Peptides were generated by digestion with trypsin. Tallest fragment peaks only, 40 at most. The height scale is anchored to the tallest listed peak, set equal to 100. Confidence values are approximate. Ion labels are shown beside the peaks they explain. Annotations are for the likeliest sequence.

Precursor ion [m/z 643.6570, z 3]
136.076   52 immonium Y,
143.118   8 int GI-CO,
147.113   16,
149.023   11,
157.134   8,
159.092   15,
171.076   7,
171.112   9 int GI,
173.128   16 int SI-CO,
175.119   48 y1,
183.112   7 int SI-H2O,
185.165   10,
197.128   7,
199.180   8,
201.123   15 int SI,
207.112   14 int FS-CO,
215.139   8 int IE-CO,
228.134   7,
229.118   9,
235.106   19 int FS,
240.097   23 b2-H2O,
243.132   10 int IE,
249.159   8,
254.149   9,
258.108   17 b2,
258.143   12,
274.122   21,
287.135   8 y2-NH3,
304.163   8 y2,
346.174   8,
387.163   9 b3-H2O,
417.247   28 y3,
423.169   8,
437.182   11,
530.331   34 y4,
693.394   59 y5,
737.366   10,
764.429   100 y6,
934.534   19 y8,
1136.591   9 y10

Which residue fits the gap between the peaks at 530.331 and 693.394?
The difference is 163.063, which corresponds to tyrosine (Y), residue mass 163.063.

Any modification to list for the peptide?
None to report.

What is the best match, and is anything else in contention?
EQFSTSISDGIAYIIER
Confidence: 99%